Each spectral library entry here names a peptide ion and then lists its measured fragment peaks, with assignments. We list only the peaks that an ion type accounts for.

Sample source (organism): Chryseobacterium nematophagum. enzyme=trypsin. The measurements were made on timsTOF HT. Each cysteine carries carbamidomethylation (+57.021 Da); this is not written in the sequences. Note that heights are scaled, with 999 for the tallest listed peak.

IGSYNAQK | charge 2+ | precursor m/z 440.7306
257.160 12 y2-18
258.143 15 b3
275.167 19 y2
349.150 22 int(YNA)
436.180 39 int(SYNA)
460.248 54 y4
606.285 24 b6
623.310 91 y5
710.345 265 y6
749.358 155 y7-18
750.339 35 y7-17
767.367 999 y7
ID confidence: almost certain, 99%

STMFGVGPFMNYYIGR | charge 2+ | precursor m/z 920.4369
320.131 83 b3
467.192 84 b4
506.209 99 b5-18
508.289 104 y4
524.221 187 b5
605.273 171 b6-18
623.288 177 b6
662.293 84 b7-18
671.352 110 y5
680.312 88 b7
687.333 114 y12^2+
785.396 131 y6
916.430 225 y7
1055.489 259 b10
1160.559 496 y9
1217.576 999 y10
1316.646 234 y11
1373.663 241 y12
1520.743 178 y13
ID confidence: almost certain, 99%